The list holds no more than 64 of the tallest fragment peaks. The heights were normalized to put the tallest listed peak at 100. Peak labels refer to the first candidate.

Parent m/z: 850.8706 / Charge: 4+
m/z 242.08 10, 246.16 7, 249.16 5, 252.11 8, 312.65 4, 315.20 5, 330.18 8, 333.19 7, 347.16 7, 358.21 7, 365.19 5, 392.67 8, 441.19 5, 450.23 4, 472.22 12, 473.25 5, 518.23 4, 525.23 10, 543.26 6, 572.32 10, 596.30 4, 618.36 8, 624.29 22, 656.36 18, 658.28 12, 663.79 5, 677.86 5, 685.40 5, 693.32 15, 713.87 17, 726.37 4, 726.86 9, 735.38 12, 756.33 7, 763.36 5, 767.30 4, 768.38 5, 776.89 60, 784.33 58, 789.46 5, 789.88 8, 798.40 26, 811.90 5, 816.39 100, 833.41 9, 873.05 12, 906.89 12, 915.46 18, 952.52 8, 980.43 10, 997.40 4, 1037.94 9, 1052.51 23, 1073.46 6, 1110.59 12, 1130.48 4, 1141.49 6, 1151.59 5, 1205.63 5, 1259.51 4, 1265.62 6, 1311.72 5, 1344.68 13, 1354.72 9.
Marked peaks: 816.39 -> y(7), 784.33 -> b(6), 1052.51 -> y(9), 624.29 -> b(5), 915.46 -> y(8), 906.89 -> y(16)^2, 873.05 -> y(23)^3, 658.28 -> internal-PPYNAD, 472.22 -> internal-PPYN, 525.23 -> b(4), 980.43 -> y(17)^2, 1037.94 -> y(18)^2, 392.67 -> b(6)^2, 252.11 -> b(2), 246.16 -> y(2), 756.33 -> a(6), 543.26 -> internal-PPYNA, 1073.46 -> y(19)^2, 1265.62 -> y(11), 1141.49 -> b(9), 763.36 -> y(13)^2, 365.19 -> b(3), 663.79 -> b(11)^2, 1151.59 -> y(10), 441.19 -> b(7)^2, 767.30 -> b(6)-NH3, 596.30 -> a(5), 312.65 -> b(5)^2, 1130.48 -> y(20)^2
Top hit: HNLC[Carbamidomethyl]VC[Carbamidomethyl]PPYNADFDGDEMNVHVPQSEEAR
Reliability: 0.99
Next best: none found
Modifications: carbamidomethylation on C4 and carbamidomethylation on C6
Calculated monoisotopic mass: 3399.4343 Da
Precursor error: +5.6 ppm
Cleavages seen: 18 of 28
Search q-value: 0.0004
Observed mass: 3399.453 Da

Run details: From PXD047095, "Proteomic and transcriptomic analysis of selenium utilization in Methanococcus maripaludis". The sample under study is from Methanococcus maripaludis. Sample details: strain: JJ (DSM 2067); genome: CP026606; material: cells; medium: McSe medium. The protease used was trypsin. The mass spectrometer used was Q Exactive, with HCD as the fragmentation method.